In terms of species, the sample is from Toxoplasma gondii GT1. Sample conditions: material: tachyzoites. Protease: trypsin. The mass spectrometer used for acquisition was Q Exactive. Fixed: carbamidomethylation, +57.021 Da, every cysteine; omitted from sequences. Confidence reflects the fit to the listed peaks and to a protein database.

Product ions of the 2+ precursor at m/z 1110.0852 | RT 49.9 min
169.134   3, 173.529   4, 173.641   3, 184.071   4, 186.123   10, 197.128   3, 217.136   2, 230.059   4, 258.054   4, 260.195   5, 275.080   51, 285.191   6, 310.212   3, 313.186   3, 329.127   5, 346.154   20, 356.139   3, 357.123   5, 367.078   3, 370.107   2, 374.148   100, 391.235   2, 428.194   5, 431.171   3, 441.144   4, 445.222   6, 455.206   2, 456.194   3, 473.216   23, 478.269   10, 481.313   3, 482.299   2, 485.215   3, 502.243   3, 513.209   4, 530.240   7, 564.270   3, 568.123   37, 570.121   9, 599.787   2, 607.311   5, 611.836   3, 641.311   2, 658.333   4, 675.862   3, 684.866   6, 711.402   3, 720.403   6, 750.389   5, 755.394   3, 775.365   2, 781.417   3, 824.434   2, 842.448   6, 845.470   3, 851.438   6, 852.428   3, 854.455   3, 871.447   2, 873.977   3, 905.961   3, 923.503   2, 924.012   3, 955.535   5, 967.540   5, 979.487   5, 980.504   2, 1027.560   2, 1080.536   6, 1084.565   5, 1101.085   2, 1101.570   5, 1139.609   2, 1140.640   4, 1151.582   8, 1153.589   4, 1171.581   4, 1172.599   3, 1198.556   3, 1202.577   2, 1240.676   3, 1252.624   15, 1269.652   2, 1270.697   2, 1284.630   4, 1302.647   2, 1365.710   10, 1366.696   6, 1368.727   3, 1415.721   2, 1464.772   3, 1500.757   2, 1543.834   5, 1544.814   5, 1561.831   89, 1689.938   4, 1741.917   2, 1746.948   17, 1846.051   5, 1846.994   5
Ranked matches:
1. CNVVGKPVITATQMLESMIK (99%)
Chemical formula: C95H167N25O29S3 | Calculated mass: 2218.1524 Da | Precursor mass error: +1.6 ppm | Share of listed intensity explained: 76% | Backbone bonds with an ion: 17 of 19 | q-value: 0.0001 | Species: Toxoplasma gondii | Observed mass: 2218.156 Da | Order not fixed by the main ion series: C1-N2, I19-K20
Peaks accounted for:
y2: 260.195
y3: 391.235
y4: 478.269
y5: 607.311
y6: 720.403
y7: 851.438
y8: 979.487
y9: 1080.536
y10: 1151.582
y11: 1252.624
y12: 1365.710
y13: 1464.772
y14: 1561.831
y14^2+: 781.417
y15: 1689.938
y15^2+: 845.470
y16: 1746.948
y16^2+: 873.977
y17^2+: 923.503
b2: 275.080
b3: 374.148
b4: 473.216
b5: 530.240
b6: 658.333
b7: 755.394
b8: 854.455
b9: 967.540
b11: 1139.609
b12: 1240.676
b13: 1368.727
b13^2+: 684.866
b14^2+: 750.389
b16: 1741.917
b16^2+: 871.447
b18^2+: 980.504
y14-H2O: 1543.834
y14-NH3: 1544.814
b2-NH3: 258.054
b3-H2O: 356.139
b3-NH3: 357.123
b4-H2O: 455.206
b4-NH3: 456.194
b5-NH3: 513.209
b6-NH3: 641.311
b12-H2O^2+: 611.836
b13-H2O^2+: 675.862
b17-H2O^2+: 905.961
a3: 346.154
a4: 445.222
a5: 502.243
p-H2O^2+: 1101.085
p-NH3^2+: 1101.570
int. PV-CO: 169.134
int. GK: 186.123
int. PV: 197.128
int. VGK: 285.191
int. PVI: 310.212
int. NVV: 313.186
int. PVITA: 482.299
y17^2+ isotope: 924.012